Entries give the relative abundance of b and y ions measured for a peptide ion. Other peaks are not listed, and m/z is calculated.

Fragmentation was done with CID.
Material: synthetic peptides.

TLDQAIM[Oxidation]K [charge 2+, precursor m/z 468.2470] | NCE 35
147.113 (3%) y1+
215.139 (28%) b2+
294.148 (8%) y2+
330.166 (7%) b3+
361.181 (5%) y6++
407.232 (6%) y3+
417.723 (4%) y7++
458.225 (14%) b4+
478.269 (7%) y4+
529.262 (3%) b5+
606.328 (9%) y5+
642.346 (3%) b6+
721.355 (100%) y6+
789.381 (8%) b7+

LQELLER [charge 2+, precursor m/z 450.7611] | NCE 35
175.119 (3%) y1+
242.150 (37%) b2+
304.162 (7%) y2+
371.193 (10%) b3+
394.219 (8%) y6++
417.246 (10%) y3+
484.277 (5%) b4+
530.330 (18%) y4+
597.361 (3%) b5+
659.372 (100%) y5+
726.403 (2%) b6+
787.431 (3%) y6+

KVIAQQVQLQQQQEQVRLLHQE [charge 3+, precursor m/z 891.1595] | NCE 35
276.119 (3%) y2+
341.255 (6%) b3+
384.242 (3%) b7++
398.227 (2%) y6++
412.292 (8%) b4+
413.178 (31%) y3+
504.814 (3%) b9++
511.791 (6%) y8++
526.262 (6%) y4+
540.350 (10%) b5+
568.843 (2%) b10++
632.872 (3%) b11++
639.346 (8%) y5+
640.341 (6%) y10++
668.409 (11%) b6+
696.902 (6%) b12++
704.371 (5%) y11++
760.931 (13%) b13++
767.477 (19%) b7+
768.400 (18%) y12++
795.447 (31%) y6+
825.452 (6%) b14++
832.429 (18%) y13++
894.516 (3%) y7+
895.536 (10%) b8+
939.016 (3%) b16++
953.000 (34%) y15++
1002.535 (44%) y16++
1008.620 (19%) b9+
1017.066 (19%) b17++
1022.574 (11%) y8+
1066.564 (32%) y17++
1073.608 (24%) b18++
1130.150 (100%) b19++
1136.679 (10%) b10+
1151.617 (13%) y9+
1166.112 (77%) y19++
1262.709 (5%) b21++
1264.737 (11%) b11+
1279.675 (8%) y10+
1392.796 (5%) b12+
1407.734 (5%) y11+
1520.854 (3%) b13+
1535.792 (3%) y12+
1649.897 (3%) b14+
1663.851 (2%) y13+
1777.956 (2%) b15+

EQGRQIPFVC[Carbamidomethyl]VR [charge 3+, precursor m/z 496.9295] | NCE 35
217.613 (3%) y3++
267.147 (2%) y4++
356.690 (17%) b6++
389.207 (82%) y6++
405.217 (5%) b7++
434.218 (8%) y3+
445.749 (2%) y7++
471.231 (1%) b4+
478.751 (6%) b8++
528.285 (3%) b9++
533.286 (12%) y4+
599.290 (2%) b5+
616.340 (6%) y10++
680.355 (11%) y5+
712.374 (13%) b6+
777.408 (100%) y6+

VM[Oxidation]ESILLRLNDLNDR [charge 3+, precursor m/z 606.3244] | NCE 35
247.111 (5%) b2+
376.154 (3%) b3+
463.186 (2%) b4+
479.773 (1%) b8++
508.268 (6%) y8++
517.273 (5%) y4+
564.810 (7%) y9++
576.270 (2%) b5+
593.337 (2%) b10++
621.352 (14%) y10++
632.300 (2%) y5+
650.850 (3%) b11++
677.894 (10%) y11++
707.392 (1%) b12++
721.410 (21%) y12++
746.343 (1%) y6+
785.931 (100%) y13++
802.438 (1%) b7+
821.927 (1%) b14++
859.427 (12%) y7+

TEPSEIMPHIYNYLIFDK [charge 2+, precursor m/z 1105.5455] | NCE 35
409.208 (6%) y3+
522.292 (3%) y4+
544.225 (1%) b5+
635.376 (3%) y5+
657.309 (5%) b6+
663.348 (1%) y10++
711.874 (2%) y11++
788.349 (7%) b7+
798.440 (2%) y6+
844.903 (2%) b14++
898.458 (4%) y14++
901.445 (4%) b15++
912.483 (3%) y7+
941.974 (2%) y15++
990.500 (100%) y16++
1022.461 (3%) b9+
1032.493 (4%) b17++
1075.546 (15%) y8+
1135.545 (6%) b10+
1188.630 (5%) y9+
1298.609 (3%) b11+
1325.689 (4%) y10+
1412.651 (1%) b12+
1422.742 (62%) y11+
1553.782 (17%) y12+
1575.715 (2%) b13+
1666.866 (3%) y13+
1688.799 (3%) b14+
1801.883 (6%) b15+
1948.951 (1%) b16+

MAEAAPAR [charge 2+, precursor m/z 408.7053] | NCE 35
175.119 (59%) y1+
203.085 (62%) b2+
207.627 (3%) y4++
243.145 (5%) y5++
246.156 (6%) y2+
307.666 (20%) y6++
332.127 (43%) b3+
343.209 (69%) y3+
403.165 (45%) b4+
414.246 (38%) y4+
474.202 (36%) b5+
485.283 (75%) y5+
571.254 (5%) b6+
614.326 (100%) y6+
642.292 (5%) b7+
685.363 (26%) y7+

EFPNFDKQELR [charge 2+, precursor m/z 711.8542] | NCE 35
288.203 (10%) y2+
417.246 (3%) y3+
525.272 (3%) y8++
545.304 (4%) y4+
573.799 (100%) y9++
647.333 (22%) y10++
673.399 (10%) y5+
788.426 (7%) y6+
935.495 (6%) y7+
1049.537 (3%) y8+
1135.505 (6%) b9+
1146.590 (9%) y9+
1248.589 (1%) b10+

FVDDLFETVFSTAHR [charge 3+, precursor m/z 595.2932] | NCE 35
247.144 (5%) b2+
524.265 (2%) y9++
571.295 (2%) y5+
654.341 (3%) y11++
711.854 (6%) y12++
718.363 (3%) y6+
769.368 (100%) y13++
818.902 (7%) y14++

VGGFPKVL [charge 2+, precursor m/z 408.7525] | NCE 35
132.102 (9%) y1+
157.097 (19%) b2+
214.119 (6%) b3+
231.170 (4%) y2+
330.708 (5%) y6++
343.205 (5%) b7++
359.265 (4%) y3+
361.187 (39%) b4+
456.318 (100%) y4+
458.240 (2%) b5+
586.335 (7%) b6+
603.386 (6%) y5+
660.408 (53%) y6+
685.403 (35%) b7+
717.429 (40%) y7+

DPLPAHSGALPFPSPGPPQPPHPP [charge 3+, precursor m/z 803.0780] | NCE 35
326.171 (1%) b3+
433.730 (21%) y8++
462.240 (2%) y9++
480.251 (1%) b10++
510.767 (70%) y10++
528.777 (4%) b11++
544.288 (11%) y5+
554.283 (3%) y11++
602.311 (6%) b12++
602.809 (100%) y12++
631.320 (3%) b6+
650.838 (6%) b13++
672.346 (6%) y6+
676.343 (3%) y13++
694.354 (25%) b14++
718.352 (2%) b7+
724.870 (67%) y14++
742.880 (1%) b15++
769.399 (8%) y7+
771.391 (24%) b16++
775.373 (8%) b8+
781.412 (11%) y15++
819.917 (3%) b17++
846.410 (4%) b9+
866.452 (12%) y8+
868.444 (3%) b18++
923.473 (11%) y9+
932.473 (12%) b19++
959.495 (35%) b10+
993.005 (3%) y20++
1020.526 (20%) y10+
1041.531 (11%) y21++
1098.055 (5%) b22++
1107.558 (6%) y11+
1146.582 (7%) b23++
1203.616 (51%) b12+
1204.611 (45%) y12+
1387.700 (15%) b14+
1541.775 (1%) b16+

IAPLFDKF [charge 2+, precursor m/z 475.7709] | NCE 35
166.086 (3%) y1+
185.128 (9%) b2+
383.710 (100%) y6++
393.231 (1%) b7++
395.265 (1%) b4+
419.229 (2%) y7++
556.277 (3%) y4+
766.413 (32%) y6+
785.456 (6%) b7+

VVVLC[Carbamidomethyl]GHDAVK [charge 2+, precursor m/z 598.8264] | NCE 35
199.144 (17%) b2+
246.181 (2%) y2+
298.213 (18%) b3+
317.218 (6%) y3+
383.207 (5%) b7++
393.682 (6%) y7++
411.297 (7%) b4+
432.245 (8%) y4+
450.224 (16%) y8++
476.239 (3%) b9++
499.758 (100%) y9++
525.774 (2%) b10++
549.292 (16%) y10++
569.304 (7%) y5+
571.327 (6%) b5+
626.326 (28%) y6+
765.408 (5%) b7+
786.356 (57%) y7+
880.435 (12%) b8+
899.440 (53%) y8+
951.472 (7%) b9+
998.509 (40%) y9+
1050.540 (25%) b10+